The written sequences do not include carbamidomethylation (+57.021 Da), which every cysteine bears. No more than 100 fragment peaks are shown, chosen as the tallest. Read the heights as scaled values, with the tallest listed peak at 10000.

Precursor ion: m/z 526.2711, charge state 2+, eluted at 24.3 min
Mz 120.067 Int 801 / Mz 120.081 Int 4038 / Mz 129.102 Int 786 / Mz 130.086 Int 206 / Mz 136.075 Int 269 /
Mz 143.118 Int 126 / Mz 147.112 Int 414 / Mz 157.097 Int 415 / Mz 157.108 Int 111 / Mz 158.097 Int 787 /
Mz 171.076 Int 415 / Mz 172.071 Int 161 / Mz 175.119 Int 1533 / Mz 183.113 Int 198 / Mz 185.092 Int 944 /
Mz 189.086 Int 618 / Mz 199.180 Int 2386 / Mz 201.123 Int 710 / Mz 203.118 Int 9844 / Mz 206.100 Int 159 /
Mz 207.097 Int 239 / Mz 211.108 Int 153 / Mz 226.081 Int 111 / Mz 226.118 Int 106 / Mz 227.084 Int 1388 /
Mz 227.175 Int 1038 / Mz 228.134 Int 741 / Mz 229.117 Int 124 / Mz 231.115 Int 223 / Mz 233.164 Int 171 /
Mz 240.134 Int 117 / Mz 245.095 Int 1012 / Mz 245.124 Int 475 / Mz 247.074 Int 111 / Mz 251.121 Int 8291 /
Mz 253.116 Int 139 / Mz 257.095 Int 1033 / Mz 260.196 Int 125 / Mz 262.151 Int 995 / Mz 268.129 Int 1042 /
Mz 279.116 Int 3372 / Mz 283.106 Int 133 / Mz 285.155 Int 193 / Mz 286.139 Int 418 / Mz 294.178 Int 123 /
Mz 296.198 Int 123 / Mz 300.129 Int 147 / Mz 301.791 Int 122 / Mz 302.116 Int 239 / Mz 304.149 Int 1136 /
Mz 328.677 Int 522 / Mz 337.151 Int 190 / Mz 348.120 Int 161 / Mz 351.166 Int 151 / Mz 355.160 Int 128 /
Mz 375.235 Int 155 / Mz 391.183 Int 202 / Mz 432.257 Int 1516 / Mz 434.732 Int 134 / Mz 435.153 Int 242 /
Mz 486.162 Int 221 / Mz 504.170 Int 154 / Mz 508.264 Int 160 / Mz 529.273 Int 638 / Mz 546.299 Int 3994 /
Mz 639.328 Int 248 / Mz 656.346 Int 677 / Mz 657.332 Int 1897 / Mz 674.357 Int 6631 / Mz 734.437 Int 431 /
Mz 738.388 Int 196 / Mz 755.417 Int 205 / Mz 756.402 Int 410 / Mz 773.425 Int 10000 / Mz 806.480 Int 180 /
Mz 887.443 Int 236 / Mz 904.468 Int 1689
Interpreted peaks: 175.119 (y1 +R), 262.151 (y2 +S), 375.235 (y3 +L), 432.257 (y4 +G), 546.299 (y5 +N), 674.357 (y6 +Q), 773.425 (y7 +V), 904.468 (y8 +M), 279.116 (b2 +FM), 157.108 (y1-H2O), 245.124 (y2-NH3), 529.273 (y5-NH3), 656.346 (y6-H2O), 657.332 (y6-NH3), 328.677 (y6-H2O++), 755.417 (y7-H2O), 756.402 (y7-NH3), 887.443 (y8-NH3), 251.121 (a2), 172.071 (int. NG), 183.113 (int. LS-H2O), 201.123 (int. LS), 228.134 (int. VQ), 231.115 (int. MV), 285.155 (int. NGL), 300.129 (int. QNG), 120.081 (immonium F)
Likeliest peptide: FMVQNGLSR
Confidence: high
Chemical formula: C45H74N14O13S
Error: -0.4 ppm
Cleavages seen: 8 of 8
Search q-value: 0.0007
Organism: Homo sapiens
Observed mass: 1050.528 Da

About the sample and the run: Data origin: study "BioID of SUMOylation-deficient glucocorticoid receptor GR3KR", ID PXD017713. Organism(s): Homo sapiens. Sample conditions: strain: Flp-In 293 T-REx; material: cells; genotype: BirA*-GR3KR SUMOylation-deficient glucocorticoid receptor (K277,293,703R), tetracycline-inducible; treatment: vehicle (ethanol); time: 6 h; extract: Strep-Tactin biotin pull-down. Digestion: trypsin. Setup: LTQ Orbitrap Elite, HCD.